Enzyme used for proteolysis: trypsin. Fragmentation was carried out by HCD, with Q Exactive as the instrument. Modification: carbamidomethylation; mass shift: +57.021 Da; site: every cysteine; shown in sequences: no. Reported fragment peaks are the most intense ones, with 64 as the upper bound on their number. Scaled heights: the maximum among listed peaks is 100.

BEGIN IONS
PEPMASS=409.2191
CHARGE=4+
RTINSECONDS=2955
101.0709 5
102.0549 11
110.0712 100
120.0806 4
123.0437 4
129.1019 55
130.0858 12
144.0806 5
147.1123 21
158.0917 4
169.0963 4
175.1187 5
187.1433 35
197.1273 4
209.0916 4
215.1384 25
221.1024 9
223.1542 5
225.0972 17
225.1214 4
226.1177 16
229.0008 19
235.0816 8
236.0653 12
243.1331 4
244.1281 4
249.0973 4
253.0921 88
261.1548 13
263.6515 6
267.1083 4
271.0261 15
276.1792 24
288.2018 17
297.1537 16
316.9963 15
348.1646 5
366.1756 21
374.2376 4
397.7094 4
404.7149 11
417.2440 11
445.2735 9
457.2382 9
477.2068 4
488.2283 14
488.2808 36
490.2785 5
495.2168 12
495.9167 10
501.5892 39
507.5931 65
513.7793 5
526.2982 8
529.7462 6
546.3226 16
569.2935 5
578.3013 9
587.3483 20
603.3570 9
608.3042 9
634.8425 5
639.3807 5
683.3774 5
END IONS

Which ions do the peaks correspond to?
mz,ion
147.11,y1 +K
261.15,y2 +N
374.24,y3 +L
445.27,y4 +A
546.32,y5 +T
683.38,y6 +H
457.24,y8 2+ +TE
513.78,y9 2+ +L
578.30,y10 2+ +E
634.84,y11 2+ +I
507.59,y13 3+ +DH
366.18,b3 +IDH
608.30,b5 +IE
129.10,y1-H2O
130.09,y1-NH3
244.13,y2-NH3
397.71,y7-H2O 2+
569.29,y10-H2O 2+
348.16,b3-H2O
404.71,prec-H2O 4+
495.22,internal DHIE
102.05,imm E
110.07,imm H

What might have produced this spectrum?
IDHIELTEHTALNK, probability 99%

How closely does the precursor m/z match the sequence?
The theoretical value, m/z 409.2191, yields a relative error of +0.1 ppm.